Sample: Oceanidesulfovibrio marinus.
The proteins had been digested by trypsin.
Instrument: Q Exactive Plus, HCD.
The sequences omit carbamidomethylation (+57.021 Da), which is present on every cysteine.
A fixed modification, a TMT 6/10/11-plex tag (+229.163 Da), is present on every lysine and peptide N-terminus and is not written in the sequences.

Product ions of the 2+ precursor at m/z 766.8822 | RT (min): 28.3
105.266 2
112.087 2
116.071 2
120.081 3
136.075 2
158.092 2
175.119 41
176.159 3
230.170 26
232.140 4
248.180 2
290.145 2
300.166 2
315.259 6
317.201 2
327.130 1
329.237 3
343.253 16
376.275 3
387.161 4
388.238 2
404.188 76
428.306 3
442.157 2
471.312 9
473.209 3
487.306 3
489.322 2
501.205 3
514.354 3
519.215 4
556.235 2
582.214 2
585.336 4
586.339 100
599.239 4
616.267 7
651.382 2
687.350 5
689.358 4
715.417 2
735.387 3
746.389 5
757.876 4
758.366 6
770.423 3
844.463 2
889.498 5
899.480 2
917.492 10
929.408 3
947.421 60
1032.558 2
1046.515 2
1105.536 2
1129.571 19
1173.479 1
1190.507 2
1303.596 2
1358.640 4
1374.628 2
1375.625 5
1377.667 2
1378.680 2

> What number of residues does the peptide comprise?
Peptide length = 11 residues.

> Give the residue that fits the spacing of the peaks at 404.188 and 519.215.
The step is 115.027; asparagine (N) with deamidation has residue mass 115.027 and matches it.

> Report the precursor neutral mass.
1531.750 Da, the result of (m/z minus 1.00728) times 2.

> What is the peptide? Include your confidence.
{"LQDPSFPN[+0.9840]NDR": 0.99}

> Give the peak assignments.
175.119,y1
290.145,y2
404.188,y3
519.215,y4
616.267,y5
947.421,y8
1190.507,y10
343.253,b1
471.312,b2
586.339,b3
770.423,b5
917.492,b6
1129.571,b8
1358.640,b10
158.092,y1-17
387.161,y3-17
501.205,y4-18
599.239,y5-17
929.408,y8-18
1173.479,y10-17
899.480,b6-18
315.259,a1
889.498,a6
757.876,precursor-18^2+
758.366,precursor-17^2+
327.130,internal PN[+0.9840]N
442.157,internal PN[+0.9840]ND
112.087,imm. R-17
120.081,imm. F
230.170,whole tag

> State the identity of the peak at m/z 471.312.
The peak at m/z 471.312 belongs to b2, i.e. the first 2 residues (LQ), charge 1+.